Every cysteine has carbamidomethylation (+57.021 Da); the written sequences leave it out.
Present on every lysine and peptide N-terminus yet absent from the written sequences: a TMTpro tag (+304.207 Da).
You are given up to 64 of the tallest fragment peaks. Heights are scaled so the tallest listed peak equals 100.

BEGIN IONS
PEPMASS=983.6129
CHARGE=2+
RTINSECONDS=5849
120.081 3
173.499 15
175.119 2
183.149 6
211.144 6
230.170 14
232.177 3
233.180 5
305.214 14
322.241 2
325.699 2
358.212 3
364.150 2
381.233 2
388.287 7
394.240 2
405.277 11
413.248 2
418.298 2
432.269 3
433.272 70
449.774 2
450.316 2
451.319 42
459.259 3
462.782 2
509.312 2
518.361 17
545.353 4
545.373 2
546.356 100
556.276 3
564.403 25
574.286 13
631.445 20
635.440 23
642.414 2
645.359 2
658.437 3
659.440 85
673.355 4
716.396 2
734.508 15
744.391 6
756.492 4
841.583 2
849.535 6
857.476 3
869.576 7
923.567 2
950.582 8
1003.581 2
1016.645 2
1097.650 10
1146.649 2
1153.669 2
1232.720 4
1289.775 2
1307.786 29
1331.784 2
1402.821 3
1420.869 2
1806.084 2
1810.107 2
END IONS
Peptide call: QLIPIFTDVALK [confident, 99%]
Chemical formula: C81[13C]14H158N16[15N]4O23
Calculated mass: 1965.2160 Da
Bond coverage: 11 of 11
Source protein: General transcription factor IIIC subunit 4 (Gtf3c4, A0A8I6AGY8)
Taxon: Rattus norvegicus
Neutral mass: 1965.211 Da
Order taken from the database: none
Ion assignments: imm. F (120.08), IP-CO internal (183.15), IP internal (211.14), tag ion (305.21), PIF internal (358.21), FTD internal (364.15), a1 (405.28), b1 (433.27), y1 (451.32), PIFT internal (459.26), a2 (518.36), b2 (546.36), y2 (564.40), PIFTD internal (574.29), a3 (631.45), y3 (635.44), b3-NH3 (642.41), b3 (659.44), PIFTDV internal (673.36), y4 (734.51), b4 (756.49), a5 (841.58), y5 (849.54), b5 (869.58), y6 (950.58), b6 (1016.65), y7 (1097.65), b8 (1232.72), y9-H2O (1289.78), y9 (1307.79), b9 (1331.78), b10 (1402.82), y10 (1420.87)

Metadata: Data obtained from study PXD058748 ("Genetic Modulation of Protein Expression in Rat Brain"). Species of origin: Rattus norvegicus. Sample details: material: whole brain. Enzyme: trypsin. Precursors were fragmented using HCD; instrument: Orbitrap Fusion.